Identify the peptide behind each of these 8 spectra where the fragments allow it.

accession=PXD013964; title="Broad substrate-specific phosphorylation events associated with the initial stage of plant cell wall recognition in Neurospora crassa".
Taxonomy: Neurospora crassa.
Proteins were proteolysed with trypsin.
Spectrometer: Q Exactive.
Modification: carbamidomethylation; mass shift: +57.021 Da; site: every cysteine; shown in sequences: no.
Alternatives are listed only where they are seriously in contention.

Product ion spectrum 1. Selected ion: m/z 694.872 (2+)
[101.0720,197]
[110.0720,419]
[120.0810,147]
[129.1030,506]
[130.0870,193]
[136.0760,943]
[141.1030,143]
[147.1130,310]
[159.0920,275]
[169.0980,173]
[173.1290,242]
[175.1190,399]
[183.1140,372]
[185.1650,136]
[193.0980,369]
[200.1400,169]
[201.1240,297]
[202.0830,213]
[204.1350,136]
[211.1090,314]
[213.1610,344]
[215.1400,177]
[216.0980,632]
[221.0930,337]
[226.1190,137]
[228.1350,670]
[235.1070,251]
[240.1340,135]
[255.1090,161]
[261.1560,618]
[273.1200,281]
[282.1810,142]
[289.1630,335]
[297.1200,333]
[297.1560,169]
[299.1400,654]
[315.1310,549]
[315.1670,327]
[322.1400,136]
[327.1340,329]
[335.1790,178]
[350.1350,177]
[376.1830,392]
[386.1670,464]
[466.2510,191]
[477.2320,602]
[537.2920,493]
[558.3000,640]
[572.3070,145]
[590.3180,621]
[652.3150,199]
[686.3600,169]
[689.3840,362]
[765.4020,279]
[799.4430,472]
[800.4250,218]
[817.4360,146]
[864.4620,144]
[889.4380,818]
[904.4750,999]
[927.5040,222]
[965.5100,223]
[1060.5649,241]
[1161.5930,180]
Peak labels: [(147.11, "y1 +K"), (204.14, "y2 +G"), (261.16, "y3 +G"), (376.18, "y4 +D"), (477.23, "y5 +T"), (590.32, "y6 +L"), (689.38, "y7 +V"), (817.44, "y8 +Q"), (904.48, "y9 +S"), (1060.56, "y11 +GV"), (228.14, "b2 +LN"), (572.31, "b6"), (129.10, "y1-18"), (130.09, "y1-17"), (800.43, "y8-17"), (211.11, "b2-17"), (200.14, "a2"), (686.36, "p-17^2"), (255.11, "int(NTG-18)"), (273.12, "int(NTG)"), (297.16, "int(VSQ-18)"), (315.17, "int(VSQ)"), (101.07, "immonium Q")]
Proposed peptide: LNTGVSQVLTDGGK (99%)
Molecular formula: C58H101N17O22

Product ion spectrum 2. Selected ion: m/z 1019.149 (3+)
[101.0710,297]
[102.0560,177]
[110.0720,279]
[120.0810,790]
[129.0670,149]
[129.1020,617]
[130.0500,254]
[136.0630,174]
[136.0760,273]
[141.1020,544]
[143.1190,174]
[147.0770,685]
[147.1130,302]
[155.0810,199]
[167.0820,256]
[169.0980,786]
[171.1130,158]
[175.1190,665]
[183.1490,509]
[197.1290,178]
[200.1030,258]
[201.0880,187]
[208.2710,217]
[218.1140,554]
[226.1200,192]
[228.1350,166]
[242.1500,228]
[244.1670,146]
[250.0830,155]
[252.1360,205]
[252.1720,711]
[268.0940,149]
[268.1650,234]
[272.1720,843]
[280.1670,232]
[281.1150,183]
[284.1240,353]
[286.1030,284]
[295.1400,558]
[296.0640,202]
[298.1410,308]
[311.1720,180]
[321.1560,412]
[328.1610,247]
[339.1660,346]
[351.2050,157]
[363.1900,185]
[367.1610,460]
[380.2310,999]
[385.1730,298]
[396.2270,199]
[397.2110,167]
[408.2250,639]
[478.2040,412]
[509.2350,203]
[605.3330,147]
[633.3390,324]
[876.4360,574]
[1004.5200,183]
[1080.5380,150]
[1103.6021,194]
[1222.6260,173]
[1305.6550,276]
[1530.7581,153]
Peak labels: [(147.11, "y1 +K"), (363.19, "y3 +TD"), (876.44, "y8"), (1004.52, "y9 +K"), (1103.60, "y10 +V"), (1305.66, "y12 +SD"), (1222.63, "y23^2"), (129.10, "y1-18"), (1080.54, "y20-17^2"), (286.10, "b3-98"), (385.17, "b4-98"), (102.06, "a1"), (101.07, "immonium Q")]
Proposed peptide: ESS(+79.97)VEPAVQATEDLTISDVKPSTEVTDK (50%); alternatively ES(+79.97)SVEPAVQATEDLTISDVKPSTEVTDK (30%); alternatively ESSVEPAVQATEDLT(+79.97)ISDVKPSTEVTDK (5%)
These differ only in where the modification sits.

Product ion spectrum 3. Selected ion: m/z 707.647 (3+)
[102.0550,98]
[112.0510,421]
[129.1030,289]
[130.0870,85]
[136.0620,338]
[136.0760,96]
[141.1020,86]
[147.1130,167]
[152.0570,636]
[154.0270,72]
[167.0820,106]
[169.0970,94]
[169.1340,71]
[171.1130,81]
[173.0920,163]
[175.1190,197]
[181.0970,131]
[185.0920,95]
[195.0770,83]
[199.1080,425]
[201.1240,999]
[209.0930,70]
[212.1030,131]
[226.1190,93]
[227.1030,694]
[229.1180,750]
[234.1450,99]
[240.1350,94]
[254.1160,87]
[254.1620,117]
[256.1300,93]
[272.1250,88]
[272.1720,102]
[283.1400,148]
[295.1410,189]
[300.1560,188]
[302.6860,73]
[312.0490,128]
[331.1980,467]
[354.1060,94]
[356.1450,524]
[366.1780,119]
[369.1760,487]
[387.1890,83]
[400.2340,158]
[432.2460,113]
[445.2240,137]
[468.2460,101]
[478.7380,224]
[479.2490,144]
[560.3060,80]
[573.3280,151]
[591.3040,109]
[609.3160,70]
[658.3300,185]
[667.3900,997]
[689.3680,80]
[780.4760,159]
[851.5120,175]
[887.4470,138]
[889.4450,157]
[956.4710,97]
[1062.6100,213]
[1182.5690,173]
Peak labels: [(147.11, "y1 +K"), (234.15, "y2 +S"), (331.20, "y3 +P"), (432.25, "y4 +T"), (560.31, "y5 +Q"), (887.45, "y8 +PTE"), (229.12, "b2 +DL"), (300.16, "b3 +A"), (387.19, "b4 +S"), (129.10, "y1-18"), (130.09, "y1-17"), (956.47, "y9-98"), (478.74, "y9-98^2"), (1182.57, "y11-98"), (369.18, "b4-18"), (468.25, "b5-18"), (201.12, "a2"), (356.15, "int(PEE)"), (102.06, "immonium E")]
Proposed peptide: DLASVPEEPES(+79.97)PTEQTPSK (98%)
Molecular formula: C86H138N21O39P

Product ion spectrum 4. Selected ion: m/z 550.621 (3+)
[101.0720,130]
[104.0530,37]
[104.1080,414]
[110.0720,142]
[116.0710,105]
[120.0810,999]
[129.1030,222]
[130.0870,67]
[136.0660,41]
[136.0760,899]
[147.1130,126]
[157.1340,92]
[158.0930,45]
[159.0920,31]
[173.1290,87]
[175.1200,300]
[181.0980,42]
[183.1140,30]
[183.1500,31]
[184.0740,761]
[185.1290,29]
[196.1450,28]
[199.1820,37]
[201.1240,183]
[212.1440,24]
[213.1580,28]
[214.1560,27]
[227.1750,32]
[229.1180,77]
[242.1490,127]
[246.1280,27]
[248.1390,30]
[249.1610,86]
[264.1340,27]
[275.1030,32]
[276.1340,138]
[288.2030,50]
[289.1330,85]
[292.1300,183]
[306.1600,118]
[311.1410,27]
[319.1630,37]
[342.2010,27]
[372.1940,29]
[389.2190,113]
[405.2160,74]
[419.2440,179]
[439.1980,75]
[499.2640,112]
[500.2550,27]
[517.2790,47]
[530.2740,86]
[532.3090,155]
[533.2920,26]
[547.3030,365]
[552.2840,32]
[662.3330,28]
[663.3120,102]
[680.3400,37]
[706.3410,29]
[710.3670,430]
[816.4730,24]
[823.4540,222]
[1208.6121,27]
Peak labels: [(175.12, "y1 +R"), (306.16, "y2 +M"), (419.24, "y3 +I"), (547.30, "y4 +Q"), (710.37, "y5 +Y"), (823.45, "y6 +L"), (276.13, "b2 +QF"), (389.22, "b3 +I"), (517.28, "b4 +Q"), (680.34, "b5 +Y"), (158.09, "y1-17"), (289.13, "y2-17"), (530.27, "y4-17"), (372.19, "b3-17"), (499.26, "b4-18"), (500.26, "b4-17"), (662.33, "b5-18"), (663.31, "b5-17"), (101.07, "a1"), (248.14, "a2"), (214.16, "int(IQ-28)"), (242.15, "int(IQ)"), (264.13, "int(QY-28)"), (292.13, "int(QY)"), (311.14, "int(YF)"), (405.22, "int(IQY)"), (439.20, "int(QYF)"), (552.28, "int(FIQY)"), (104.05, "immonium M"), (120.08, "immonium F"), (136.08, "immonium Y")]
Proposed peptide: QFIQYFLYQIMR (99%)
Molecular formula: C80H116N18O18S

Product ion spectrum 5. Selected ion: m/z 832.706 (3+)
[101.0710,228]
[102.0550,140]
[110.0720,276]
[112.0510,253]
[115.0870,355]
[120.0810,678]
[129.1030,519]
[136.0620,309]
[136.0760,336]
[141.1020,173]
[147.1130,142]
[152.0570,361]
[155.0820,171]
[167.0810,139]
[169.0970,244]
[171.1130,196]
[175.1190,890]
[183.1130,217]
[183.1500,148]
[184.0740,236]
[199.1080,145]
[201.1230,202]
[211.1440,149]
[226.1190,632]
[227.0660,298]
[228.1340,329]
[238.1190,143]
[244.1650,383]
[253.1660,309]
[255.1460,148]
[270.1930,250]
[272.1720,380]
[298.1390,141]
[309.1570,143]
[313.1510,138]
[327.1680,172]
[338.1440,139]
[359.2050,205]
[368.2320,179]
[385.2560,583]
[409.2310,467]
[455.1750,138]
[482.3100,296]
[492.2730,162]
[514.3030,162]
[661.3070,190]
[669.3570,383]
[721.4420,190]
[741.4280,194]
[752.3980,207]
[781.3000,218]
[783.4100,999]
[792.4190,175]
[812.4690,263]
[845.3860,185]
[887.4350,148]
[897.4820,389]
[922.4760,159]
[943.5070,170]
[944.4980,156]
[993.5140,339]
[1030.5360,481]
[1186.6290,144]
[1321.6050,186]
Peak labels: [(175.12, "y1 +R"), (359.21, "y3 +PS"), (1321.61, "y12"), (661.31, "y12^2"), (101.07, "a1"), (110.07, "immonium H")]
Proposed peptide: QSSAQPQT(+79.97)PGLPMTNSSHAHPSR (40%); alternatively QSS(+79.97)AQPQTPGLPMTNSSHAHPSR (10%); alternatively QS(+79.97)SAQPQTPGLPMTNSSHAHPSR (5%)
These differ only in where the modification sits.

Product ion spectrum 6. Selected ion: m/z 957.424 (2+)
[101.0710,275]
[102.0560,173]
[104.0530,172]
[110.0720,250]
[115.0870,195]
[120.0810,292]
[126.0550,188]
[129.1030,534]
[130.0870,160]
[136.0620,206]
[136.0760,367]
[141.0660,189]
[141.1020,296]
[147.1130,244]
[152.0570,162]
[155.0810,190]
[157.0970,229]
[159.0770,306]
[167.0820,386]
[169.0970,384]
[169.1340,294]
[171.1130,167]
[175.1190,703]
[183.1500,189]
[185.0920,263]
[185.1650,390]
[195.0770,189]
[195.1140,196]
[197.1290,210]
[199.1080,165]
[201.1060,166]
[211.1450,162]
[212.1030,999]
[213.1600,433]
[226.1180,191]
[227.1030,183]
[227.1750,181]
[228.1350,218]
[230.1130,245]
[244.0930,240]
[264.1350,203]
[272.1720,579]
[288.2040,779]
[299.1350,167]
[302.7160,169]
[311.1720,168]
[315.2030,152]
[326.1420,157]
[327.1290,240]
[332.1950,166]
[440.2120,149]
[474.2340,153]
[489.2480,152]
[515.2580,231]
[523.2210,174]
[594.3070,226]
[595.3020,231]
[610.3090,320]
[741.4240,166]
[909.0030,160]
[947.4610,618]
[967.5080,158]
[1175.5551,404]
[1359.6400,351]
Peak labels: [(175.12, "y1 +R"), (288.20, "y2 +L"), (523.22, "y9^2"), (159.08, "b2 +GT"), (230.11, "b3 +A"), (947.46, "y9-98"), (474.23, "y9-98^2"), (1175.56, "y11-98"), (1359.64, "y13-98"), (141.07, "b2-18"), (212.10, "b3-18"), (440.21, "b5-17"), (299.14, "int(NPS)"), (104.05, "immonium M"), (120.08, "immonium F")]
Proposed peptide: GTALNPSPMPGSFSS(+79.97)DLR (40%); alternatively GTALNPSPMPGSFS(+79.97)SDLR (35%); alternatively GTALNPSPMPGS(+79.97)FSSDLR (15%)
These differ only in where the modification sits.

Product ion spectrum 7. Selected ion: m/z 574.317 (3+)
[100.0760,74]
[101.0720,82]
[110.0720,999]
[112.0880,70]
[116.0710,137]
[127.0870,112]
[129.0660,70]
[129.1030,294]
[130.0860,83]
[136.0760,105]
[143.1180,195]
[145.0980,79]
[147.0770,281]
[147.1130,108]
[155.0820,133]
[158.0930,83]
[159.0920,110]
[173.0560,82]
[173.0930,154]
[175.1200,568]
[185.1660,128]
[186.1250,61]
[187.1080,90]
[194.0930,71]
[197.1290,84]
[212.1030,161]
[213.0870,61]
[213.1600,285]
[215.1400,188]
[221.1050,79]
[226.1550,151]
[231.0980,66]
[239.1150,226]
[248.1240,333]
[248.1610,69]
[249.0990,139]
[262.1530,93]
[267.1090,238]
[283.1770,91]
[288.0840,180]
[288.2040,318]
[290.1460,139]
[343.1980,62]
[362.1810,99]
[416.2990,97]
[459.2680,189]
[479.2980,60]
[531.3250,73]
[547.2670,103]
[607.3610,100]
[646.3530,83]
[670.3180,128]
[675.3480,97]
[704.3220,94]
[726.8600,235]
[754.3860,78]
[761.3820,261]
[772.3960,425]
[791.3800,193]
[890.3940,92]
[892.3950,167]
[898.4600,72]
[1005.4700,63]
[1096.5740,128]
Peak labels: [(175.12, "y1 +R"), (459.27, "y4 +LNG"), (675.35, "y6 +TD"), (772.40, "y7 +P"), (1096.57, "y10 +PVQ"), (173.09, "b2 +AT"), (343.20, "b4 +GI"), (158.09, "y1-17"), (754.39, "y7-18"), (155.08, "b2-18"), (212.10, "b3-18"), (607.36, "b7-18"), (145.10, "a2"), (283.18, "int(GPK)"), (101.07, "immonium Q"), (112.09, "immonium R-17")]
Proposed peptide: ATGIGPKPVQPTDLNGR (90%)
Molecular formula: C74H125N23O24

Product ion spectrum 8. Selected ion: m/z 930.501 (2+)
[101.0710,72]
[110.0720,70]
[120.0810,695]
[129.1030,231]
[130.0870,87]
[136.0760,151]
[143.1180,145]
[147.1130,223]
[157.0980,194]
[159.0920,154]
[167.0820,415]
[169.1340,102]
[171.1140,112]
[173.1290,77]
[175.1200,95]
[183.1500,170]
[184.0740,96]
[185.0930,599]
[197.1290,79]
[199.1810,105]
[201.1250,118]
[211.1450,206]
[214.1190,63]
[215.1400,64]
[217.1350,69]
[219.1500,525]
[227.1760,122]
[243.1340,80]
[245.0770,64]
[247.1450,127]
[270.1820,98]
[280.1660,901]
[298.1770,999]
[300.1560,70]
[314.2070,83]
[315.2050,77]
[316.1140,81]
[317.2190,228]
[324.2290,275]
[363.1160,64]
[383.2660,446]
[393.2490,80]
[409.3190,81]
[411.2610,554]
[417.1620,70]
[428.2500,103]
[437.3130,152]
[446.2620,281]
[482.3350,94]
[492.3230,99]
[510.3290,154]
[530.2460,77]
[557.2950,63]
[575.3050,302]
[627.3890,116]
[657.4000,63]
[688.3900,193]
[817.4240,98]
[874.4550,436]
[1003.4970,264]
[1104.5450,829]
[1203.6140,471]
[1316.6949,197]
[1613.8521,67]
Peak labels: [(147.11, "y1 +K"), (317.22, "y3 +GL"), (446.26, "y4 +E"), (575.31, "y5 +E"), (688.39, "y6 +I"), (874.46, "y8 +GE"), (1003.50, "y9 +E"), (1104.55, "y10 +T"), (1203.61, "y11 +V"), (1316.69, "y12 +L"), (247.15, "b2 +FV"), (657.40, "b6"), (129.10, "y1-18"), (130.09, "y1-17"), (428.25, "y4-18"), (557.30, "y5-18"), (219.15, "a2"), (280.17, "int(PSL-18)"), (298.18, "int(PSL)"), (300.16, "int(GEI)"), (314.21, "int(SLL)"), (316.11, "int(EGE)"), (411.26, "int(PSLL)"), (417.16, "int(TEGE)"), (510.33, "int(PSLLV)"), (120.08, "immonium F")]
Proposed peptide: FVPSLLVTEGEIEEGLK (99%)
Molecular formula: C85H138N18O28